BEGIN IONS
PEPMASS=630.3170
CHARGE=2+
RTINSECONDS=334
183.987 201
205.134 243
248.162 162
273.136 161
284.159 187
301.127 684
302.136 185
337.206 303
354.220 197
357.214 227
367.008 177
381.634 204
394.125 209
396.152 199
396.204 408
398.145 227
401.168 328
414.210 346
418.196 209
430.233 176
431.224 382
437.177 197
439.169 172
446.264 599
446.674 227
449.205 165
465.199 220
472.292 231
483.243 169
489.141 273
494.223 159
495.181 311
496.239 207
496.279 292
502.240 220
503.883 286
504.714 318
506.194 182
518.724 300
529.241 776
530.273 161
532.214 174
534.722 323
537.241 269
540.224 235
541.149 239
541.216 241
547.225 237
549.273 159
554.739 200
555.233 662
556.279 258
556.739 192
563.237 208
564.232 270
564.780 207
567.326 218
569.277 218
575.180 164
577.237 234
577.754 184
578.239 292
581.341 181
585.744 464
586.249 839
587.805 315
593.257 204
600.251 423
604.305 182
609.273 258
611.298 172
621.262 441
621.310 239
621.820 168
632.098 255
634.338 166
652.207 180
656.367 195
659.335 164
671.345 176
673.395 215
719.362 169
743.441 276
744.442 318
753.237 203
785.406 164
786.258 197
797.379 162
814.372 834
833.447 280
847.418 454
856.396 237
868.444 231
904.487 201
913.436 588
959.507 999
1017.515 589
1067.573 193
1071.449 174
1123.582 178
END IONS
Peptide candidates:
* HYIDGIDVEAK | 0.90
Modified residues: none
Chemical formula: C56H86N14O19
Intensity explained: 23%
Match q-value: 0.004
From protein: DUF4340 domain-containing protein (Cthe_2709, A3DIX9)
Position in protein: 377-387
Taxon: Acetivibrio thermocellus
Labelled peaks:
| m/z | ion |
|---|---|
| 959.51 | y9 |
| 814.37 | b7 |
| 529.24 | b4 |
| 301.13 | b2 |
| 446.26 | y4 |
| 913.44 | b8 |
| 396.20 | b3-H2O |
| 414.21 | b3 |
| 401.17 | int(DGID) |
| 621.31 | p-H2O²⁺ |
| 656.37 | y6-H2O |
| 449.21 | int(YIDG) |
| 273.14 | a2 |

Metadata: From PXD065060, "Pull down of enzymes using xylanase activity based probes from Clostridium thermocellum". The sample analysed here came from Acetivibrio thermocellus DSM 2360. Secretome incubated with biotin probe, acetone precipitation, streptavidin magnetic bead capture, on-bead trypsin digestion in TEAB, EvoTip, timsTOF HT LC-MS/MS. Sample details: strain: DSM 2360; material: secretome; medium: MTC medium with cellobiose. Proteins were cut into peptides with trypsin. Source instrument: timsTOF HT.